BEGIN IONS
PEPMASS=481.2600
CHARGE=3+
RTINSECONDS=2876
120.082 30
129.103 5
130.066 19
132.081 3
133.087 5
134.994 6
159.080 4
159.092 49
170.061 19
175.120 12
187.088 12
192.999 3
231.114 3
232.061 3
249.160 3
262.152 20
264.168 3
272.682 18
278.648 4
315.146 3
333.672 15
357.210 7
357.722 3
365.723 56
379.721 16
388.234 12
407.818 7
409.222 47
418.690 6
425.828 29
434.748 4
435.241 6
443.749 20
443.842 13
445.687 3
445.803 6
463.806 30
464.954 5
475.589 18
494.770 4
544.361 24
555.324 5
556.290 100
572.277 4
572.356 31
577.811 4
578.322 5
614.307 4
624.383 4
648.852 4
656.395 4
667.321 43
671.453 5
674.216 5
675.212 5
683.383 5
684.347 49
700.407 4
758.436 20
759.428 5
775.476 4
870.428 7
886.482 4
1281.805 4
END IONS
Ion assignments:
m/z 556.290: y4
m/z 159.092: imm. W
m/z 684.347: y5
m/z 409.222: y3
m/z 667.321: y5-NH3
m/z 572.356: b5
m/z 120.082: imm. F
m/z 544.361: a5
m/z 443.749: b7 2+
m/z 262.152: y2
m/z 758.436: b6
m/z 475.589: precursor-NH3 3+
m/z 379.721: b6 2+
m/z 333.672: y5-H2O 2+
m/z 175.120: y1
m/z 870.428: y6
m/z 435.241: b7-NH3 2+
m/z 555.324: b5-NH3
m/z 886.482: b7
m/z 434.748: b7-H2O 2+
m/z 278.648: y4 2+
m/z 315.146: internal WQ
First choice: KRSSIWQFFSR [probable]
Chemical formula: C67H100N20O16
Calculated mass: 1440.7626 Da
Share of listed intensity explained: 60%
Backbone bonds with an ion: 6 of 10

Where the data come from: In terms of species, the sample is from Homo sapiens. The sample was digested using trypsin. The fragments were produced by HCD.